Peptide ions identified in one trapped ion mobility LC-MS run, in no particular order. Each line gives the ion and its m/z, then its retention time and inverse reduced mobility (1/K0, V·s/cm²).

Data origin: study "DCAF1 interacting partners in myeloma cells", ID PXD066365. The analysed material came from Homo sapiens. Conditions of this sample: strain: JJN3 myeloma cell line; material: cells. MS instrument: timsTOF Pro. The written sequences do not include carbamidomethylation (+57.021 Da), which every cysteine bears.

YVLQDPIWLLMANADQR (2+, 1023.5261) RT 112.6 min; 1/K0 = 1.189
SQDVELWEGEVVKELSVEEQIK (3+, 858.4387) RT 104.7 min; 1/K0 = 0.952
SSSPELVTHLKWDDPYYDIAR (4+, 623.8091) RT 90.0 min; 1/K0 = 0.846
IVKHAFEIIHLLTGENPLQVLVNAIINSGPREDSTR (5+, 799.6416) RT 117.2 min; 1/K0 = 0.983
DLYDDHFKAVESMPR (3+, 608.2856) RT 71.4 min; 1/K0 = 0.842
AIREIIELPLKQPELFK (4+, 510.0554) RT 93.0 min; 1/K0 = 0.830
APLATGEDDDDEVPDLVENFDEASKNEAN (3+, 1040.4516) RT 98.5 min; 1/K0 = 1.036
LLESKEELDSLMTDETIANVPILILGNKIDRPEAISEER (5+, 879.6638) RT 108.4 min; 1/K0 = 1.059
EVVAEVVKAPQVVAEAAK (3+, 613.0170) RT 76.8 min; 1/K0 = 0.875
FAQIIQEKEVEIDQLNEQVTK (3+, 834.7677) RT 86.6 min; 1/K0 = 0.941
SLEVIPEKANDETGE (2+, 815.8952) RT 60.4 min; 1/K0 = 0.991
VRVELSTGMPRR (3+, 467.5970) RT 44.1 min; 1/K0 = 0.788
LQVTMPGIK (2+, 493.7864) RT 68.2 min; 1/K0 = 0.818
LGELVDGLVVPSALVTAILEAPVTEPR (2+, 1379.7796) RT 118.9 min; 1/K0 = 1.449
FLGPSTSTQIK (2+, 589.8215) RT 53.6 min; 1/K0 = 0.900
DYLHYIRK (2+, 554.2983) RT 46.7 min; 1/K0 = 0.866
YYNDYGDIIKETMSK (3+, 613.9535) RT 83.6 min; 1/K0 = 0.876
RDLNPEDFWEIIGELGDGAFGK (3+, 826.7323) RT 116.6 min; 1/K0 = 0.922
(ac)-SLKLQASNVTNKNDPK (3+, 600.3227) RT 46.8 min; 1/K0 = 0.885
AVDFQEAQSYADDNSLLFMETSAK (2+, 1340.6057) RT 100.3 min; 1/K0 = 1.351
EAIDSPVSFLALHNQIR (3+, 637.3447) RT 91.8 min; 1/K0 = 0.913
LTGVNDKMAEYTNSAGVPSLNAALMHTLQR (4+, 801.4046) RT 94.2 min; 1/K0 = 1.015
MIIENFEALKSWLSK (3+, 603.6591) RT 105.2 min; 1/K0 = 0.882